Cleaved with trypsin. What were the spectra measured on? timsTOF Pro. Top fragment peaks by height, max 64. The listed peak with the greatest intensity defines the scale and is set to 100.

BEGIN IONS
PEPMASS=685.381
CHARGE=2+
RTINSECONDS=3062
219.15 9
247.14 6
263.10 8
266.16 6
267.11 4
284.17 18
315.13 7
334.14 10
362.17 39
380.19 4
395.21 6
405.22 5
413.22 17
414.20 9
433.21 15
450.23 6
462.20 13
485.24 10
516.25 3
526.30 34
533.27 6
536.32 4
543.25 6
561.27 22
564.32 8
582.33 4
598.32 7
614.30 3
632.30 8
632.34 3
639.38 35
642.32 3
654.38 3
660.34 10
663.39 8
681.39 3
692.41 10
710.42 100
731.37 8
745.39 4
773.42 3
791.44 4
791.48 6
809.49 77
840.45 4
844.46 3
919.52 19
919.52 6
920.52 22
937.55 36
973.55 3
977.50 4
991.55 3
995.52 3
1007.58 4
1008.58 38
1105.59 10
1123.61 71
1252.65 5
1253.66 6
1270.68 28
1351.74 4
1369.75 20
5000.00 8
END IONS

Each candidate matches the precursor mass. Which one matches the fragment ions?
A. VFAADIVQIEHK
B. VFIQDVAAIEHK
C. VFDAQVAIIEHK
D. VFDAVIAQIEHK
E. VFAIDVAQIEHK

VFDAQVAIIEHK, candidate C. The number of matched b and y ions is 7 for A, 8 for B, 17 for C, 11 for D and 7 for E.

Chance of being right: 0.99
Peak identities:
  710.42 y6
  809.49 y7
  1123.61 y10
  362.17 b3
  1008.58 y9
  937.55 y8
  639.38 y5
  526.30 y4
  1270.68 y11
  561.27 b5
  920.52 y8-NH3
  1369.75 precursor
  284.17 y2
  413.22 y3
  433.21 b4
  462.20 int(FDAQ)
  660.34 b6
  1105.59 y10-H2O
  692.41 y6-H2O
  334.14 int(FDA)
  219.15 a2
  414.20 int(DAQV)
  263.10 int(FD)
  731.37 b7
  315.13 int(DAQ)
  395.21 y3-H2O
  533.27 a5
  266.16 y2-H2O
  1253.66 y11-NH3
  247.14 b2
  791.48 y7-H2O
  405.22 a4
  267.11 int(EH)
  380.19 int(IEH)
  991.55 y9-NH3
  632.34 a6
  844.46 b8
  642.32 b6-H2O